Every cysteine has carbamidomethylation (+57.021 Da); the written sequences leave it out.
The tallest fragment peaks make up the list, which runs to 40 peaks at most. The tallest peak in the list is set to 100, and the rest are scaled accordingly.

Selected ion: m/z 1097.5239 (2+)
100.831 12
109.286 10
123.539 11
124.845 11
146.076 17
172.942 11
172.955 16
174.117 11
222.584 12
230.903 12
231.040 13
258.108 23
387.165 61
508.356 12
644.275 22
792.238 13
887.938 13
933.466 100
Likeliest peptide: (pyro)-QFQQEFDLLEPASSMEALK
How sure: 60%
Peak identities: y(9) (933.466); b(3) +(pyro)-QFQ (387.165); b(5) +QE (644.275); internal-QE (258.108)

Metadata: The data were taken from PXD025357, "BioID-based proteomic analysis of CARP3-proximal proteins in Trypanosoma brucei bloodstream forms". The analysed material came from Trypanosoma brucei. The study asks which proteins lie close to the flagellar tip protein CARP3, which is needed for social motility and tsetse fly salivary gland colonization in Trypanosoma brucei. The sample: material: cells; time: bloodstream form. Peptides were generated by digestion with trypsin. The measurements were made on Q Exactive. Fragment peaks have been charge-reduced to 1+ wherever their charge could be determined.